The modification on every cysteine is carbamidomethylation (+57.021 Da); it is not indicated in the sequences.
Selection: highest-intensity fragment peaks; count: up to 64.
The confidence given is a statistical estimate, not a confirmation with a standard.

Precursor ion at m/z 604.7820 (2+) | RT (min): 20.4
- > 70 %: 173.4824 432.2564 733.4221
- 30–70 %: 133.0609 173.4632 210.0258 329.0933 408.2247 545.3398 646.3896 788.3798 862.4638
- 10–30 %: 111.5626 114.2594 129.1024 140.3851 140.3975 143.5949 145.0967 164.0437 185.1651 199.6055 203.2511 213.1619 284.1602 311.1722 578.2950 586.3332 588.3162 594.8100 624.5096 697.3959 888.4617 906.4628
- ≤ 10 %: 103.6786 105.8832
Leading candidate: EGCESTISVAR
Est. probability: 99%
Modifications: only the fixed ones
Elemental formula: C47H81N15O20S
Backbone bonds with an ion: 5 of 10
Order not fixed by the main ion series: E1-C3, S8-R11
Annotation:
432.2564	y4
545.3398	y5 +I
646.3896	y6 +T
733.4221	y7 +S
862.4638	y8 +E
329.0933	b3-H2O

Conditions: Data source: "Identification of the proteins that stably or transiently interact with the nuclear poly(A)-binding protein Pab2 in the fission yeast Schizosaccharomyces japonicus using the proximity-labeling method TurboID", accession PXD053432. Source species: Schizosaccharomyces japonicus. Cells lysed in RIPA buffer; biotinylated proteins captured on streptavidin beads, trypsin-digested, desalted on SOLAµ plates; label-free nanoLC-MS/MS (Easy-nLC 1200, 60-min C18 gradient) on Orbitrap Fusion; MaxQuant search. The sample: material: vegetative cells; genotype: Pab2-TurboID fusion; treatment: bait: Pab2-TurboID proximity labeling; extract: streptavidin enrichment of biotinylated proteins. Peptides were generated by digestion with trypsin. Data were collected with HCD fragmentation on Orbitrap Fusion.